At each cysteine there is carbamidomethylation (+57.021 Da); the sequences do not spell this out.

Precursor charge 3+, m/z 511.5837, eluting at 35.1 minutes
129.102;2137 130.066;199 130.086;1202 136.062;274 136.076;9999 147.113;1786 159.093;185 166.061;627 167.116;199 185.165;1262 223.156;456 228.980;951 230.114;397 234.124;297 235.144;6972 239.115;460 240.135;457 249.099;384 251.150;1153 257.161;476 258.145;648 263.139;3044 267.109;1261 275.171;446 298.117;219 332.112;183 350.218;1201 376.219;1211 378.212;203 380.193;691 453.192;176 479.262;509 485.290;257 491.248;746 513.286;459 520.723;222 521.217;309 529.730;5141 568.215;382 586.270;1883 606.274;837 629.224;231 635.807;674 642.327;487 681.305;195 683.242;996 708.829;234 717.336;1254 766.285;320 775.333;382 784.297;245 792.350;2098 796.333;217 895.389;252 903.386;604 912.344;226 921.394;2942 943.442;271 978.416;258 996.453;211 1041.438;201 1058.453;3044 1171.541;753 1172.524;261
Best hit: VYVIHEWDDTQK (99%)
Monoisotopic mass: 1531.7307 Da | Explained intensity: 86% | Cleavages seen: 11 of 11 | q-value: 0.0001 | Order not shown by the fragments: none
Peak identities: 129.102 (y1-H2O); 130.086 (y1-NH3); 136.076 (immonium Y); 147.113 (y1); 159.093 (immonium W); 223.156 (IH-CO internal); 230.114 (TQ internal); 235.144 (a2); 239.115 (HE-CO internal); 249.099 (HE-H2O internal); 251.150 (IH internal); 257.161 (y2-H2O); 258.145 (y2-NH3); 263.139 (b2); 267.109 (HE internal); 275.171 (y2); 332.112 (DDT internal); 350.218 (VIH internal); 376.219 (y3); 380.193 (IHE internal); 453.192 (HEW internal); 479.262 (VIHE internal); 491.248 (y4); 513.286 (YVIH internal); 520.723 (y8-H2O^2); 521.217 (y8-NH3^2); 529.730 (y8^2); 568.215 (HEWD internal); 586.270 (y9^2); 606.274 (y5); 635.807 (y10^2); 708.829 (y11-NH3^2); 717.336 (y11^2); 775.333 (y6-NH3); 792.350 (y6); 903.386 (y7-H2O); 921.394 (y7); 1058.453 (y8); 1171.541 (y9)

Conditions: Proteins were digested with trypsin. Instrument: Orbitrap Exploris 480 (fragmentation by HCD).